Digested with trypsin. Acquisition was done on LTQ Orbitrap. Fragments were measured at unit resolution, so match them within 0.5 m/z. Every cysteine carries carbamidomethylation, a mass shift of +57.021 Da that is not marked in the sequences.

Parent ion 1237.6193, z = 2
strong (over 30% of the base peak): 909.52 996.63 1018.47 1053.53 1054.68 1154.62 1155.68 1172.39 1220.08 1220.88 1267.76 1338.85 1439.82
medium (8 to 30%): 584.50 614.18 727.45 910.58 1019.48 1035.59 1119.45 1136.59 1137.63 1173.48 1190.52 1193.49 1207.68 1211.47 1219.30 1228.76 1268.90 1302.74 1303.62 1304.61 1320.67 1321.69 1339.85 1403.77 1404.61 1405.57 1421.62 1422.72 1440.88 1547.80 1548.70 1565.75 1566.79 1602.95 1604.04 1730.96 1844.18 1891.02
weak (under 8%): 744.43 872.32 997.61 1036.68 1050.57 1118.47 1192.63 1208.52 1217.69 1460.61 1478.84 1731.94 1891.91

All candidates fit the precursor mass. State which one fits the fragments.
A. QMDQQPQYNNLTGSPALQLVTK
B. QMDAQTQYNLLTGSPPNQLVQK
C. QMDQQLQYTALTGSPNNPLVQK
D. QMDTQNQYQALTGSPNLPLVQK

It's C: QMDQQLQYTALTGSPNNPLVQK. Matches (b and y ions) = 5 for A, 4 for B, 23 for C and 9 for D.

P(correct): 99%
Annotation:
584.50: y5
614.18: b5-17
727.45: b6-17
744.43: b6
872.32: b7
909.52: y8
910.58: y8 13C
996.63: y9
997.61: y9 13C
1018.47: b8-17
1019.48: b8-17 13C
1035.59: y10-18 or b8
1050.57: y19^2
1053.53: y10
1054.68: y10 13C
1118.47: b9-18
1119.45: b9-17
1136.59: b9 or y11-18
1154.62: y11
1155.68: y11 13C
1190.52: b10-17
1207.68: b10
1208.52: b10 13C
1228.76: parent-18^2
1267.76: y12
1268.90: y12 13C
1302.74: b11-18
1303.62: b11-17
1304.61: b11-17 13C
1320.67: b11
1321.69: b11 13C
1338.85: y13
1339.85: y13 13C
1403.77: b12-18
1404.61: b12-18 13C
1421.62: b12
1422.72: b12 13C
1439.82: y14
1440.88: y14 13C
1460.61: b13-18
1478.84: b13
1547.80: b14-18
1565.75: b14
1566.79: b14 13C
1602.95: y15
1604.04: y15 13C
1730.96: y16
1731.94: y16 13C
1891.02: b17
1891.91: b17 13C